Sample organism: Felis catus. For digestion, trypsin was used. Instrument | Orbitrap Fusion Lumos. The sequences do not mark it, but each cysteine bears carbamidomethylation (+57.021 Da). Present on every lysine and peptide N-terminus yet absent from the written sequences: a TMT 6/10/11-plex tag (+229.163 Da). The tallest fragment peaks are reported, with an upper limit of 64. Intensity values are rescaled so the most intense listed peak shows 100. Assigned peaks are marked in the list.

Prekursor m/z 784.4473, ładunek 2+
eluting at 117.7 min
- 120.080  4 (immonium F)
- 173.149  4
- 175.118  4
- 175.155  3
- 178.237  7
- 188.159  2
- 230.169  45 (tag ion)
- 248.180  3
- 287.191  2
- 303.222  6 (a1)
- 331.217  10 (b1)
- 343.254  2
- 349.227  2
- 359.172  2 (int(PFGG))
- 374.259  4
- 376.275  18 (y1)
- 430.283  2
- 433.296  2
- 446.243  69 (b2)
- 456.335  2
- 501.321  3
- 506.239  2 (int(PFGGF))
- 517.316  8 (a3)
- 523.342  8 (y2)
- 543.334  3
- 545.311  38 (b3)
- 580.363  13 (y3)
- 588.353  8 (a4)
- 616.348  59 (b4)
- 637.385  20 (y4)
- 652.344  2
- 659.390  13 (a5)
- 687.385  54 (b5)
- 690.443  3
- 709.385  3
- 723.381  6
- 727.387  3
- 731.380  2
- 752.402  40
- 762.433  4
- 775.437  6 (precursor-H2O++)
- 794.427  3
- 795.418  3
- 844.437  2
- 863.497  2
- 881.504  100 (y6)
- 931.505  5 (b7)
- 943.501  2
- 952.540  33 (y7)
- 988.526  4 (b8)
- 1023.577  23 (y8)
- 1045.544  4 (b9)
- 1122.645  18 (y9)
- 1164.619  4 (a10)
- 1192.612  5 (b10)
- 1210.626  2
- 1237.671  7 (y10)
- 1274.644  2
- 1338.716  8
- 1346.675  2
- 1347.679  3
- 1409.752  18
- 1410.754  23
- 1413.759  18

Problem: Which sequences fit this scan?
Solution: TDVAAPFGGFK
How sure: very high, 99%

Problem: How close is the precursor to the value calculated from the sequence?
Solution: Using the theoretical m/z of 784.4479, one obtains an error of -0.7 ppm.

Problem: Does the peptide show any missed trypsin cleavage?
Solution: Missed sites: 0.

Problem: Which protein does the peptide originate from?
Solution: 10-formyltetrahydrofolate dehydrogenase (ALDH1L1, A0ABI7XFW3), residues 866 to 876; number of other genes with the same peptide: 1.

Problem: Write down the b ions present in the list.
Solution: b1, b2, b3, b4, b5, b7, b8, b9 and b10.